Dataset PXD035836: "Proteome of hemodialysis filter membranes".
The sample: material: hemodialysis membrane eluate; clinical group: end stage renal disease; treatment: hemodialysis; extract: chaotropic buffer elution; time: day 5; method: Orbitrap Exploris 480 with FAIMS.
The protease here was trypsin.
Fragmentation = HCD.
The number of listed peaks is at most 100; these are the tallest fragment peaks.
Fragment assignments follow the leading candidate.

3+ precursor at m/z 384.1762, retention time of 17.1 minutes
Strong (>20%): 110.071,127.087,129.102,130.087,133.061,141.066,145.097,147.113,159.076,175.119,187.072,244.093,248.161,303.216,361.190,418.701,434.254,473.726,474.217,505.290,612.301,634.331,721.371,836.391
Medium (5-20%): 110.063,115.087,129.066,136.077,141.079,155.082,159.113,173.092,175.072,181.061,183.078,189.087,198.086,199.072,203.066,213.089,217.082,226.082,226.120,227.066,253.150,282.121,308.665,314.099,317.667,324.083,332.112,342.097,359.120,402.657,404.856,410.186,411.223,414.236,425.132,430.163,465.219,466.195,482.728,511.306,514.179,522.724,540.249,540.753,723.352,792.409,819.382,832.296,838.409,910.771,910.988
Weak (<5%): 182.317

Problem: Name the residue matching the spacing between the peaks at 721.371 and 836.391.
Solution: Here the gap is 115.020, a match for aspartate (D) with its residue mass of 115.027.

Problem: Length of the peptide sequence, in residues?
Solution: Peptide length = 10 residues.

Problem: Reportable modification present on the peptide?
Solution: None.

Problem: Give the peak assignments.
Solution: 175.119 y1 +R, 303.216 y2 +K, 434.254 y3 +M, 505.290 y4 +A, 253.150 y4++, 634.331 y5 +E, 317.667 y5++, 721.371 y6 +S, 361.190 y6++, 836.391 y7 +D, 418.701 y7++, 482.728 y8++ +Q, 540.249 y9++ +D, 187.072 b2 +AD, 430.163 b4 +QD, 308.665 y5-H2O++, 819.382 y7-NH3, 410.186 y7-NH3++, 473.726 y8-H2O++, 474.217 y8-NH3++, 159.076 a2, 175.072 int DS-CO, 189.087 int SE-CO, 199.072 int SE-H2O, 203.066 int DS, 217.082 int SE, 244.093 int DQ, 314.099 int DSE-H2O, 332.112 int DSE, 359.120 int DQD

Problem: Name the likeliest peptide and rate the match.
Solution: ADQDSEAMKR
P(correct): 99%

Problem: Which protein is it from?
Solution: Talin-1 (TLN1, Q9Y490), residues 2446 to 2455.

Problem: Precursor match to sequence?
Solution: The m/z should be 384.1768 in theory, so the error is -1.4 ppm.